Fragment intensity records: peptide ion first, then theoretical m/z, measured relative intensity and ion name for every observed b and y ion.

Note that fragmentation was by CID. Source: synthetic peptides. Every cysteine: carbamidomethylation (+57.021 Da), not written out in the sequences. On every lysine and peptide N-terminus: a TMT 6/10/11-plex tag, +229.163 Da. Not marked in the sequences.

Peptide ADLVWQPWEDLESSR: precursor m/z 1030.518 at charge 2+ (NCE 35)
301.207	3	b1
349.183	9	y3
416.234	45	b2
478.226	4	y4
529.318	34	b3
559.759	2	y9++
591.310	51	y5
628.387	56	b4
706.337	16	y6
716.828	1	y11++
766.362	2	y12++
814.466	35	b5
835.379	5	y7
880.418	4	y14++
942.525	100	b6
1021.458	72	y8
1039.577	1	b7
1118.511	93	y9
1225.657	5	b8
1246.570	15	y10
1354.699	14	b9
1432.649	72	y11
1469.726	36	b10
1531.718	22	y12
1582.810	2	b11
1644.802	31	y13
1711.853	8	b12
1759.829	6	y14
1798.885	1	b13
1885.917	2	b14

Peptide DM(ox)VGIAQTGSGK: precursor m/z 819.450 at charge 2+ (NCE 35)
345.197	44	b1
376.276	9	y1
433.297	18	y2
492.233	20	b2
520.329	13	y3
573.838	2	y10++
577.351	39	y4
591.301	20	b3
647.355	2	y11++
648.322	16	b4
678.398	55	y5
761.406	45	b5
806.457	31	y6
832.444	20	b6
877.494	100	y7
960.502	25	b7
990.578	17	y8
1047.600	88	y9
1061.550	13	b8
1118.571	5	b9
1146.668	23	y10
1205.603	6	b10
1262.625	5	b11
1293.703	24	y11

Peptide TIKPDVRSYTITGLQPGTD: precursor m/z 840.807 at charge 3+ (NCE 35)
389.167	13	y4
507.323	13	b5++
788.378	1	y8
801.560	1	b3
867.022	3	b11++
917.546	3	b12++
946.056	2	b13++
1002.510	14	y10
1013.640	4	b5
1066.628	100	b15++
1507.775	2	y14

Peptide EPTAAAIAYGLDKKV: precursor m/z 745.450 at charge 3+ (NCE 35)
359.213	20	b1
416.805	43	y3++
456.266	1	b2
474.318	4	y4++
475.344	6	y2
530.860	4	y5++
557.313	3	b3
628.350	9	b4
640.903	8	y7++
676.421	19	y8++
699.387	12	b5
732.963	9	y9++
768.482	11	y10++
770.425	20	b6
804.000	12	y11++
832.602	16	y3
839.519	7	y12++
880.503	12	b13++
883.509	11	b7
890.043	3	y13++
938.569	100	y14++
947.629	8	y4
954.546	13	b8
1060.713	4	y5
1117.734	15	y6
1174.631	2	b10
1280.798	8	y7
1287.715	1	b11
1351.835	7	y8
1402.742	13	b12
1464.919	2	y9

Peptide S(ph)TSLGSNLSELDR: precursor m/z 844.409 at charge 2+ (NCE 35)
290.146	5	y2
366.698	3	y6++
397.169	18	b1
403.230	27	y3
423.719	35	y7++
467.235	1	y8++
495.746	4	y9++
498.216	3	b2
532.273	15	y4
552.288	1	y10++
585.248	7	b3
619.305	33	y5
698.332	9	b4
732.389	20	y6
755.354	22	b5
846.432	1	y7
933.464	27	y8
956.429	8	b7
990.485	100	y9
1069.513	22	b8
1103.569	42	y10
1156.545	1	b9
1190.601	29	y11
1285.587	12	b10
1291.649	52	y12
1398.672	11	b11
1513.698	41	b12

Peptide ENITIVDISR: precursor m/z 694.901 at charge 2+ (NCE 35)
262.151	2	y2
351.711	1	y6++
359.213	11	b1
375.235	71	y3
473.256	17	b2
490.262	19	y4
515.798	1	y9++
586.340	19	b3
589.330	7	y5
687.387	11	b4
702.414	5	y6
800.472	20	b5
803.462	21	y7
899.540	48	b6
916.546	10	y8
1014.567	100	b7
1030.589	14	y9
1127.651	5	b8
1214.683	7	b9

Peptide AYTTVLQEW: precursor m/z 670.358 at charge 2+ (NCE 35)
205.097	7	y1
301.207	4	b1
334.140	22	y2
462.198	22	y3
464.271	7	b2
565.318	11	b3
575.282	40	y4
765.434	100	b5
775.398	4	y6
876.446	2	y7
878.518	71	b6
1006.577	82	b7
1135.620	40	b8

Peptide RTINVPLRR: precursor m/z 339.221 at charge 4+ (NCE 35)
175.119	52	y1
193.639	12	b1++
214.147	5	y5+++
222.656	3	y3++
244.163	6	b2++
271.182	35	y4++
300.705	9	b3++
320.716	14	y5++
323.538	3	y8+++
331.220	6	y2
357.727	91	b4++
377.738	52	y6++
386.271	3	b1
393.922	100	b8+++
407.261	70	b5++
434.280	23	y7++
444.304	3	y3
455.787	11	b6++
484.804	17	y8++
512.329	24	b7++
541.357	9	y4